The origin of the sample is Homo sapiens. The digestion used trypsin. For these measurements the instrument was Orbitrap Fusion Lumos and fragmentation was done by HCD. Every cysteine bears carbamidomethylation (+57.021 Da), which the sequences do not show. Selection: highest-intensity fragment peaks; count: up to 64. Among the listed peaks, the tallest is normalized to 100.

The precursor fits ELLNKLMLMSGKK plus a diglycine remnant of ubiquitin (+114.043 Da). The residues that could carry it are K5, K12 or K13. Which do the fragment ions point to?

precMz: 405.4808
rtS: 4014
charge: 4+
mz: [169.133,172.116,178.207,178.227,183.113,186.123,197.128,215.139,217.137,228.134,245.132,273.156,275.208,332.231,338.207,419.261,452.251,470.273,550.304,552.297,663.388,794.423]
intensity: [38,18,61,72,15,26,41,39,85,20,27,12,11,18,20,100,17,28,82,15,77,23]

When tested against y4 at 419.261, y5 at 550.304 and y6 at 663.388, the placement at K5 holds and the placement at K12 does not. y4 at 419.261, y5 at 550.304 and y6 at 663.388 can be explained by K5 but not by K13. The position is K5, as in ELLNK[GG]LMLMSGKK.

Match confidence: 99%
Peak identities:
186.123	int GK
215.139	a2
217.137	int LM-CO
228.134	int LN
245.132	int LM
273.156	int SGK
275.208	y2
332.231	y3
338.207	b3-H2O
419.261	y4
452.251	b4-H2O
470.273	int LNK[GG]
550.304	y5
663.388	y6
794.423	y7